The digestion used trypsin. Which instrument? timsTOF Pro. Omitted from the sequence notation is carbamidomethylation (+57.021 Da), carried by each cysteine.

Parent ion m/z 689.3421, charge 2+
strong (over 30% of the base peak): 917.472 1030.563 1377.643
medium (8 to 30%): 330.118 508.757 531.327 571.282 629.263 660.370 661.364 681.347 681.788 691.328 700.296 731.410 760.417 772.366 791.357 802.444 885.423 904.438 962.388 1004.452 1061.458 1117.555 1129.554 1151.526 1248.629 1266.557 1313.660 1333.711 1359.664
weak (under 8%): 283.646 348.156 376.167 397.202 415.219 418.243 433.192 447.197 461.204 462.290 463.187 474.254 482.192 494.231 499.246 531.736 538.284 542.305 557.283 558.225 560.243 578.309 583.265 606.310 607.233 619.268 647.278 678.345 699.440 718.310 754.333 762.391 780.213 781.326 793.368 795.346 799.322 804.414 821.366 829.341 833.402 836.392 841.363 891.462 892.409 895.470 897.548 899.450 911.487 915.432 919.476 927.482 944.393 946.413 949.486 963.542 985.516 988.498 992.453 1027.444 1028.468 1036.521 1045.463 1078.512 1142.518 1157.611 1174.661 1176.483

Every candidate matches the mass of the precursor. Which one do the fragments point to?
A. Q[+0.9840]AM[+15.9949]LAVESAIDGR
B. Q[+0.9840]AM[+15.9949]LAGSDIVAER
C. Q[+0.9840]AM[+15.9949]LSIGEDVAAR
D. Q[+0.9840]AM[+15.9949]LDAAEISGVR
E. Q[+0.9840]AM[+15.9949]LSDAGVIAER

Choice D (Q[+0.9840]AM[+15.9949]LDAAEISGVR).

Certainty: confident
Assigned peaks: 917.47 y9; 1030.56 y10; 802.44 y8; 731.41 y7; 629.26 b6-H2O; 660.37 y6; 1248.63 y12; 531.33 y5; 700.30 b7-H2O; 418.24 y4; 829.34 b8-H2O; 718.31 b7; 647.28 b6; 558.23 b5-H2O; 461.20 b4